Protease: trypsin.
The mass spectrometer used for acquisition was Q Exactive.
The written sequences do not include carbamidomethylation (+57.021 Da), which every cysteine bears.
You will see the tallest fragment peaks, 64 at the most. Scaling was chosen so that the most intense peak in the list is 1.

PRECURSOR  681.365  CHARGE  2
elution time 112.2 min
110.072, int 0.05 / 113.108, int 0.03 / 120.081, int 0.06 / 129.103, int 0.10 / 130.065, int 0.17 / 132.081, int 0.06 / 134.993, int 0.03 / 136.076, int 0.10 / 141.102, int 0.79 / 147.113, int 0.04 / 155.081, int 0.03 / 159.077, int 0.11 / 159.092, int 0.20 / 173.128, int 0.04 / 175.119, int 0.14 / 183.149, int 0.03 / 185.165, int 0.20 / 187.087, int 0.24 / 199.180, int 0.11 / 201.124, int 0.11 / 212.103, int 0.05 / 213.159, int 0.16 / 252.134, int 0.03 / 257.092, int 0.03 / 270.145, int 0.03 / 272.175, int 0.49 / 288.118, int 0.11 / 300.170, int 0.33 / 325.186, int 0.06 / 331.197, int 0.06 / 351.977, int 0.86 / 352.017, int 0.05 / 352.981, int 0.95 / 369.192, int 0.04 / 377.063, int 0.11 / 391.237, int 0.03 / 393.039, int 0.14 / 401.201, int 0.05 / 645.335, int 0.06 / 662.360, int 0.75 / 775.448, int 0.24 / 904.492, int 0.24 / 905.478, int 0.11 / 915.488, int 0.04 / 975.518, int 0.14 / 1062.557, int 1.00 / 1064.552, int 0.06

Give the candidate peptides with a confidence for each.
LWSAEIPNLYR (confidence 99%)

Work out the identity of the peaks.
136.076 is Y immonium | 159.077 is internal SA | 159.092 is W immonium | 175.119 is y(1) | 212.103 is internal PN | 272.175 is a(2) | 288.118 is internal SAE | 300.170 is b(2) | 325.186 is internal IPN | 369.192 is b(3)-18 | 401.201 is internal SAEI | 645.335 is y(5)-17 | 662.360 is y(5) | 775.448 is y(6) | 904.492 is y(7) | 975.518 is y(8) | 1062.557 is y(9)

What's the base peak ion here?
Assignment for m/z 1062.557: y(9), i.e. the last 9 residues (SAEIPNLYR), charge 1+.

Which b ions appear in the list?
b2.

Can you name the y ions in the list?
y1, y5, y6, y7, y8 and y9.

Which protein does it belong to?
Beta-galactosidase (lacZ, P00722, Escherichia coli), residues 301 to 311.